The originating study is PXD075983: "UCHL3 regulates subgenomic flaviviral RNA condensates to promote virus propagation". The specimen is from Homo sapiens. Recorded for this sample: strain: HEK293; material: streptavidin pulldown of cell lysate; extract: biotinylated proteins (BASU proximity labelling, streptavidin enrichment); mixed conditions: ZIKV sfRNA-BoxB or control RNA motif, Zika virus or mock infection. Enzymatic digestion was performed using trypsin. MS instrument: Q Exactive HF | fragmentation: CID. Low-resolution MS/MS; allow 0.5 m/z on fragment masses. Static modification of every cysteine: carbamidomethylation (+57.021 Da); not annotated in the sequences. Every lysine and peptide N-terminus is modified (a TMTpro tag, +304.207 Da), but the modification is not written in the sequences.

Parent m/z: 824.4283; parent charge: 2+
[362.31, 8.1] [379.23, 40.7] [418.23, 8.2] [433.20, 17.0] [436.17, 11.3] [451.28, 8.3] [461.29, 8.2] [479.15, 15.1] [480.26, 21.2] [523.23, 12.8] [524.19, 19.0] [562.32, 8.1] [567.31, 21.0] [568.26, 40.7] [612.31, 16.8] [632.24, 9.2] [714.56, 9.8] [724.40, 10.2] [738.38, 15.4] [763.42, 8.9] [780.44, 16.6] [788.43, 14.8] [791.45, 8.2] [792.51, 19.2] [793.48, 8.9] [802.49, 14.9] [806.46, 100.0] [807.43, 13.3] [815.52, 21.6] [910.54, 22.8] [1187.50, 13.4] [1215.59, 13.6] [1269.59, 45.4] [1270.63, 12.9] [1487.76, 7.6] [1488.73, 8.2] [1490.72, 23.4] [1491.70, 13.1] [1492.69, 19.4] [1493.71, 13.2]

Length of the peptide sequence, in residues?
13 residues.

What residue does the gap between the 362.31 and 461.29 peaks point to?
The peaks are 98.98 apart, matching valine (V) with residue mass 99.07.

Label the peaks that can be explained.
379.23: y3
738.38: y6
1187.50: y11
362.31: b1
461.29: b2
562.32: b3
763.42: b6
910.54: b7
1269.59: b10
433.20: a2
815.52: precursor-H2O^2+
1270.63: b10 13C

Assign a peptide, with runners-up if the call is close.
GVTGSGFPFDFGR
Assignment confidence: 99%

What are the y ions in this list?
y3, y6 and y11.